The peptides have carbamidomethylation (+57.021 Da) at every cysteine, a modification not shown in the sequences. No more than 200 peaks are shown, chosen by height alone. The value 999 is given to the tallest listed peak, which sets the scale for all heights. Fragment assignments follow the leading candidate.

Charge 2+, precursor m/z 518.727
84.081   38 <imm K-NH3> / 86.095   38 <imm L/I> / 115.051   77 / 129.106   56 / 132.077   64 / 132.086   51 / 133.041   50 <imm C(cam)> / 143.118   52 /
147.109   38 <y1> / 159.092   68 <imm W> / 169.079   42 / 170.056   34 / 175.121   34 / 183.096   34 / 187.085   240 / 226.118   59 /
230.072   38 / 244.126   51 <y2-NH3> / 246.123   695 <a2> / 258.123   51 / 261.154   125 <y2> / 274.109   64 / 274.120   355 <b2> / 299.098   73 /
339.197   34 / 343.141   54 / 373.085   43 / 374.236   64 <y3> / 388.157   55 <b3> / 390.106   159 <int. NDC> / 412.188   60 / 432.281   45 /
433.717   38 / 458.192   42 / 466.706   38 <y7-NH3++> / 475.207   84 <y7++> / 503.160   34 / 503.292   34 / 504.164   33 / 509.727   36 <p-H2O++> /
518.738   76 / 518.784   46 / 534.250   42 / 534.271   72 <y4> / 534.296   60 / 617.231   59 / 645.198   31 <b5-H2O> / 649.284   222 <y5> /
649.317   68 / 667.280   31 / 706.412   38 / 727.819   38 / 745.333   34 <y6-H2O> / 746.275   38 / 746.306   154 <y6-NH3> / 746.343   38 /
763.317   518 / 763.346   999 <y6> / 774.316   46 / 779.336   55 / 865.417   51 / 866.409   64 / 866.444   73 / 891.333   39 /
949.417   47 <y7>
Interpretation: SWNDCLNK
Confidence in the match: 99%
Other candidates: none
PTMs: only the fixed ones | Species: Homo sapiens | Order not shown by the fragments: none

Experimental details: Organism: Homo sapiens. Conditions of this sample: strain: 201B7 induced pluripotent stem cell line (passage 32); material: cell lysate tryptic digest. Proteolytic enzyme: trypsin. Source instrument: TripleTOF 5600.